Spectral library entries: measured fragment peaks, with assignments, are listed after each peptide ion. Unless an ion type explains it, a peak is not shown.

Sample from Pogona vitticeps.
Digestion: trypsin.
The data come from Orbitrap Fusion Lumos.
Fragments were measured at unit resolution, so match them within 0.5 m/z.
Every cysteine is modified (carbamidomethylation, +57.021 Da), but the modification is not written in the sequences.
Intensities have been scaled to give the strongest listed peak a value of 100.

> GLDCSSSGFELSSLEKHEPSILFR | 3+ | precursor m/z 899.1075
732.8;51 y6+
734.0;14 y6+ isotope
772.0;7 y13++
804.4;5 y21+++
828.9;19 y14++
861.8;23 y7+
998.8;44 y8+
1029.7;7 y18-H2O++
1108.7;7 y9-H2O+
1117.0;12 y20-H2O++ or y20-NH3++
1126.0;100 y20++
1205.9;33 y21++
1255.8;25 y10+
1263.5;39 y22++
1368.8;12 y11+
1455.8;17 y12+
1542.8;26 y13+
1655.9;10 y14+
1784.9;6 y15+
Match confidence: confident

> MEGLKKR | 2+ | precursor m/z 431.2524
175.2;16 y1+
233.2;27 a2+
261.1;16 b2+
301.4;35 y5++
303.3;12 y2+
318.2;15 b3+
356.9;29 y6-H2O++
366.0;32 y6++
422.2;7 precursor-H2O++
544.4;14 y4+
584.5;9 y5-NH3+
601.5;100 y5+
712.5;8 y6-H2O+
730.5;63 y6+
Match confidence: confident

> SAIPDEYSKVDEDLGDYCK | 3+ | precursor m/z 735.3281
244.3;8 a3+
307.3;11 y2+
470.4;14 y3+
642.4;20 y5+
645.3;36 y16+++
755.5;22 y6+
787.5;8 y13-H2O++
796.7;16 y13++
801.6;11 b15-H2O++
860.8;22 y14++
870.5;17 y7+
918.7;30 y15++
967.2;100 y16++
999.5;16 y8+
1023.7;8 y17++
1114.5;33 y9+
1213.5;28 y10+
1341.6;12 y11+
1428.7;21 y12+
Match confidence: confident